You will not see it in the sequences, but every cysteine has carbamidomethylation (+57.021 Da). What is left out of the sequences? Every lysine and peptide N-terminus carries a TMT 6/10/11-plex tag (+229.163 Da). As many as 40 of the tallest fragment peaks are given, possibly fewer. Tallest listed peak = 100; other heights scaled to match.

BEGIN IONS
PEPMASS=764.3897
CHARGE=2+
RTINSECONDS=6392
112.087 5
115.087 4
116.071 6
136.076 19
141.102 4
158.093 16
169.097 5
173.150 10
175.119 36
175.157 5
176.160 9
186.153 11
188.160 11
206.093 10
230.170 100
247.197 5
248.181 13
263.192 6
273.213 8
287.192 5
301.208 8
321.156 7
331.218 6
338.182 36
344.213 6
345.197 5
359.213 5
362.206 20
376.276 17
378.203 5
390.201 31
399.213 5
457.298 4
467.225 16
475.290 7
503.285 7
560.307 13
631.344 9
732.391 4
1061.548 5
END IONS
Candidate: CIGATTLDEYR
Match confidence: 99%
Other possibilities: -
PTMs: only the fixed ones
Formula: C62[13C]4H107N16[15N]O22S
Monoisotopic mass: 1526.7602 Da
Share of listed intensity explained: 66%
Cleavages seen: 8 of 10
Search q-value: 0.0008
Observed mass: 1526.765 Da
Order not fixed by the main ion series: T6-D8
Peaks accounted for:
112.09 imm R-NH3
136.08 imm Y
158.09 y1-NH3+
175.12 y1+
230.17 tag ion
321.16 y2-NH3+
338.18 y2+
362.21 a1+
390.20 b1+
467.23 y3+
475.29 a2+
503.29 b2+
560.31 b3+
631.34 b4+
732.39 b5+
1061.55 b8+

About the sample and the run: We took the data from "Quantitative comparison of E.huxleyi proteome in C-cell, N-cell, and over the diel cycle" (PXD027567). Sample: Emiliania huxleyi. The peptides result from digestion with trypsin. MS instrument: Q Exactive HF | fragmentation: HCD.